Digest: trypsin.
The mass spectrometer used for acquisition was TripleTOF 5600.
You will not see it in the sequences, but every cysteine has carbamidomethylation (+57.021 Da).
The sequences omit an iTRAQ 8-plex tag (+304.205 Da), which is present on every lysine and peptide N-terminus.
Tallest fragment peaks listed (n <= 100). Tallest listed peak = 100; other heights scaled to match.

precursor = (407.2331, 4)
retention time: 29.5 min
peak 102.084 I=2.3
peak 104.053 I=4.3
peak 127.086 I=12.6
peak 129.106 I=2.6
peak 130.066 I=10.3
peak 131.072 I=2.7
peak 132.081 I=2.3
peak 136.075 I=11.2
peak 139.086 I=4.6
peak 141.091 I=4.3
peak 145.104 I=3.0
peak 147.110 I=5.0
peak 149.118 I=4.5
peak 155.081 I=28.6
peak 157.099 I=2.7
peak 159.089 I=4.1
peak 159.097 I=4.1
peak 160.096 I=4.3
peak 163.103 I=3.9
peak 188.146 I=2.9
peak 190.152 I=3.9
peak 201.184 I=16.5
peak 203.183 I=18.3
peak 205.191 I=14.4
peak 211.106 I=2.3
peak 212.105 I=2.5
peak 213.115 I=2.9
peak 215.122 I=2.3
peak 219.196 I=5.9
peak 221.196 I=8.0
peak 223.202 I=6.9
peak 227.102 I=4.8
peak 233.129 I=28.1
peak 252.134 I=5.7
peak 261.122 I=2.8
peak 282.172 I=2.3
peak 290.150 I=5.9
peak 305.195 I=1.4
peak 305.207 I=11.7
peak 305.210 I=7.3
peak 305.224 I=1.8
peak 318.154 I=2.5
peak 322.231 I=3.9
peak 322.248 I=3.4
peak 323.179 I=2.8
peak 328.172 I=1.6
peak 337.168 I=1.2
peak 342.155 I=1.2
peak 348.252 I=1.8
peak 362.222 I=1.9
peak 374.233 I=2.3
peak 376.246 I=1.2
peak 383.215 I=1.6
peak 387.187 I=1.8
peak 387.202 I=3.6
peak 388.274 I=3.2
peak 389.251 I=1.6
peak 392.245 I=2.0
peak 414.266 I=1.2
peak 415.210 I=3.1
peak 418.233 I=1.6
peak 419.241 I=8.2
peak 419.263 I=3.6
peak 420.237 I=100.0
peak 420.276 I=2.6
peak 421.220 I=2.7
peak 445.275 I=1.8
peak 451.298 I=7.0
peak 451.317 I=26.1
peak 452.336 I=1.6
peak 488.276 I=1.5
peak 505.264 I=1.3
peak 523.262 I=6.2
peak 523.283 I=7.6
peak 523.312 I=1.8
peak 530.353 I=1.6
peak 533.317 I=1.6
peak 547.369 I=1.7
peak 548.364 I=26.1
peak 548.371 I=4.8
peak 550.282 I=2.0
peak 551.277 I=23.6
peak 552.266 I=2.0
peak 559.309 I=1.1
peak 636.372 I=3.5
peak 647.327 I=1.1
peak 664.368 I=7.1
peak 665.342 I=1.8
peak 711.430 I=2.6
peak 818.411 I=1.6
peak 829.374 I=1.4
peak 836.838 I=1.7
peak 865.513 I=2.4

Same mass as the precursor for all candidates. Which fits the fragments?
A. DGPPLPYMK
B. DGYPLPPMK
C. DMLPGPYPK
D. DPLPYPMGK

Best fit: C

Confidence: confident
Identified fragments: b1 = 420.237 | y1 = 451.317 | b2 = 551.277 | imm(Y) = 136.075 | a2 = 523.283 | whole tag = 305.210 | b3 = 664.368 | int(PGP) = 252.134 | y2 = 548.371 | imm(M) = 104.053 | a3 = 636.372 | y3 = 711.430 | y5 = 865.513 | a1 = 392.245